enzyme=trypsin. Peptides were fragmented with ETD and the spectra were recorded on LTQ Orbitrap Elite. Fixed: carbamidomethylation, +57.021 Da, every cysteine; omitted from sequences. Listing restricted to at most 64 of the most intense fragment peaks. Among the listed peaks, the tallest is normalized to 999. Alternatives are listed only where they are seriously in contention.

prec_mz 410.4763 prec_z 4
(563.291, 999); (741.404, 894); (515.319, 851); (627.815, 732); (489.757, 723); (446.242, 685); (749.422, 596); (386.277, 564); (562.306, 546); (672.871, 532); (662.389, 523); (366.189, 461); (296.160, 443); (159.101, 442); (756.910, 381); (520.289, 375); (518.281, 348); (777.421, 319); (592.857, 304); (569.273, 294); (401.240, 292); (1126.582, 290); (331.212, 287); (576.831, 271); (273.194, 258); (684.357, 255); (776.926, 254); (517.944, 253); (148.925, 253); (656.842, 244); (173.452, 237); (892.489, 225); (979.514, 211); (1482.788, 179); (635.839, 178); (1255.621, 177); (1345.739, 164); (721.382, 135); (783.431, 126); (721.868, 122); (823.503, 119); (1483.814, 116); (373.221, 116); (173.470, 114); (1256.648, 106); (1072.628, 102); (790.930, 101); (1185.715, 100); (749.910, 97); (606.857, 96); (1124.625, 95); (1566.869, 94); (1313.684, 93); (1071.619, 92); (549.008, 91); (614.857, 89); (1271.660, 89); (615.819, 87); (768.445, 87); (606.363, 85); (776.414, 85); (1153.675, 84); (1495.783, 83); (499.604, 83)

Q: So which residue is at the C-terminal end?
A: Arginine [R].

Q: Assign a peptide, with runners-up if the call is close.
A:
* AAILEFSKPPLCHR (confident)

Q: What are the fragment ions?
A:
159.101	z1
296.160	z2
569.273	z4
446.242	z7²⁺
489.757	z8²⁺
563.291	z9²⁺
627.815	z10²⁺
684.357	z11²⁺
776.414	z13²⁺
517.944	z13³⁺
273.194	c3
386.277	c4
515.319	c5
662.389	c6
749.422	c7
1071.619	c10
592.857	c11²⁺
672.871	c12²⁺
741.404	c13²⁺
892.489	z7+H
979.514	z8+H
1126.582	z9+H
1255.621	z10+H
518.281	z13³⁺+i
1072.628	c10+i

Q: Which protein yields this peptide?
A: G protein-coupled receptor kinase 3 (Grk3, Q3UYH7), residues 670 to 683.